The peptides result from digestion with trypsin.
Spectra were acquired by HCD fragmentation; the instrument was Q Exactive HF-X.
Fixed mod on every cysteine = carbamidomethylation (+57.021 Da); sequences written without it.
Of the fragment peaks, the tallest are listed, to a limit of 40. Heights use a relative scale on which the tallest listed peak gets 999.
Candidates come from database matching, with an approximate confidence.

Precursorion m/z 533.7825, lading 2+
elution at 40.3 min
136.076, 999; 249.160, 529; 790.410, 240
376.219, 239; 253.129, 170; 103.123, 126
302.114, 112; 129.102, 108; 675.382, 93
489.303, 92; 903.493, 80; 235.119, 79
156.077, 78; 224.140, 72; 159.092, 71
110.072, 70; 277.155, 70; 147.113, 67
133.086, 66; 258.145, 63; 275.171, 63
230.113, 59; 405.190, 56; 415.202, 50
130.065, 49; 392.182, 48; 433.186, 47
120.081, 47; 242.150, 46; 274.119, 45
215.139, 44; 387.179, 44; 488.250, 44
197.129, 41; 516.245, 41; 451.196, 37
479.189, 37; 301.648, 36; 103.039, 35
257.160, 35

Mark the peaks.
136.076 is imm Y; 249.160 is a2+; 790.410 is y6+; 376.219 is y3+; 302.114 is internal DW; 129.102 is y1-H2O+; 675.382 is y5+; 489.303 is y4+; 903.493 is y7+; 159.092 is imm W; 277.155 is b2+; 147.113 is y1+; 258.145 is y2-NH3+; 275.171 is y2+; 230.113 is internal TQ; 392.182 is b3+; 274.119 is internal DW-CO; 215.139 is internal IT; 197.129 is internal IT-H2O; 516.245 is internal DWIT; 257.160 is y2-H2O+

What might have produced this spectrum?
- YLDWITQK | almost certain